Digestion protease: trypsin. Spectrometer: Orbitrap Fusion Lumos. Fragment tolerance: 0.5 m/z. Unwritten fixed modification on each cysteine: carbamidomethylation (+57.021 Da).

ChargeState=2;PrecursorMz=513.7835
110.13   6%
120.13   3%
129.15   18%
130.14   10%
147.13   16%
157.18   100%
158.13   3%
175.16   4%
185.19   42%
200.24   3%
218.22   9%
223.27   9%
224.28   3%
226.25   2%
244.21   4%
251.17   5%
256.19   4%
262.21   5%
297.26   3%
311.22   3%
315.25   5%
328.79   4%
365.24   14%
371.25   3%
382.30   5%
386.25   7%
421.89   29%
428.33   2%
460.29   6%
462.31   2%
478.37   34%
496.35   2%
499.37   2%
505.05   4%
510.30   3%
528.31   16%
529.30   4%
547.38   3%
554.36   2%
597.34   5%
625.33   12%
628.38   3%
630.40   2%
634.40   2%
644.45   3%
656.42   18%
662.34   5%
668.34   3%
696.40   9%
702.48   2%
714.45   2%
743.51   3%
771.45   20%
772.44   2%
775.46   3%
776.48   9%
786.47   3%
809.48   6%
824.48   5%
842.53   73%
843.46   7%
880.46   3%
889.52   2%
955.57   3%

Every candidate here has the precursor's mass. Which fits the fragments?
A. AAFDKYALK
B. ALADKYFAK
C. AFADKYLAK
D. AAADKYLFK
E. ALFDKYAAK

B fits best.

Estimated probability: 0.99
Fragment ions: y1 = 147.13, y2 = 218.22, y3 = 365.24, y4 = 528.31, y5 = 656.42, y6 = 771.45, y6++ = 386.25, y7 = 842.53, y7++ = 421.89, y8 = 955.57, y8++ = 478.37, b2 = 185.19, b3 = 256.19, b4 = 371.25, b5 = 499.37, b6 = 662.34, b7 = 809.48, b8 = 880.46, y1-H2O = 129.15, y2-H2O = 200.24, y4-H2O = 510.30, y7-H2O = 824.48, b6-H2O = 644.45, a2 = 157.18, a6 = 634.40, imm F = 120.13, y4 isotope = 529.30, y6 isotope = 772.44, y7 isotope = 843.46